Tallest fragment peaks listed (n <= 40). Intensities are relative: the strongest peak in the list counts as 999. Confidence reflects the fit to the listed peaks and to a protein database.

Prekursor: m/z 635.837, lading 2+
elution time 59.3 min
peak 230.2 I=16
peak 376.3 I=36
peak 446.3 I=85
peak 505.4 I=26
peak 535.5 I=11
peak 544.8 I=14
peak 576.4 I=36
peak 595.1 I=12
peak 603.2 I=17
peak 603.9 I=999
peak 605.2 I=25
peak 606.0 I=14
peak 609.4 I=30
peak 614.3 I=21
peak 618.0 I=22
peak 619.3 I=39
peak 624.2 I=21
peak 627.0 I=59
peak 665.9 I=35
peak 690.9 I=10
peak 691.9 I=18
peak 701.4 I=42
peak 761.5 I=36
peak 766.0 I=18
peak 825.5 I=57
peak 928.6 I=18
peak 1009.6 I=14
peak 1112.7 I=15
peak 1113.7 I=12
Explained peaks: [(446.3, "y4"), (825.5, "b5"), (1009.6, "b7"), (627.0, "p-H2O(2+)")]
Plausible peptides:
* (+229.16)-LGYM(+15.99)DLASR - 90%
Mods: a TMT 6/10/11-plex tag on the N-terminus and oxidation on M4 | Formula: C52[13C]4H92N13[15N]O17S | Theoretical neutral mass: 1269.6590 Da | Species: Homo sapiens | Precursor neutral mass: 1269.659 Da | Order not shown by the fragments: L1-D5, L6-A7, S8-R9

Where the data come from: Origin (species): Homo sapiens. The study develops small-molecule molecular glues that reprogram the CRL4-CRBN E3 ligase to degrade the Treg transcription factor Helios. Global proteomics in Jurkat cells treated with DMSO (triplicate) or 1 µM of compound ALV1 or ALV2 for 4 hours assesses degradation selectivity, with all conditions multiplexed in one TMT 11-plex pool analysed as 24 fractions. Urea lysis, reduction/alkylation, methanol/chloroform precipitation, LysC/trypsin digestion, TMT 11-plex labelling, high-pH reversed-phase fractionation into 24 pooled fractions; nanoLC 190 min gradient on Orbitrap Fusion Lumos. Sample conditions: run type: fraction series; strain: Jurkat; material: cells; health: T-cell acute lymphoblastic leukemia cell line; time: 4 hours; tmt channels: vehicle (DMSO) x3, ALV1 1 µM, ALV2 1 µM; fraction: 14. Digestion protease: trypsin. Instrument and fragmentation method: Orbitrap Fusion Lumos, CID. The fragment scans are low resolution (about ±0.5 m/z).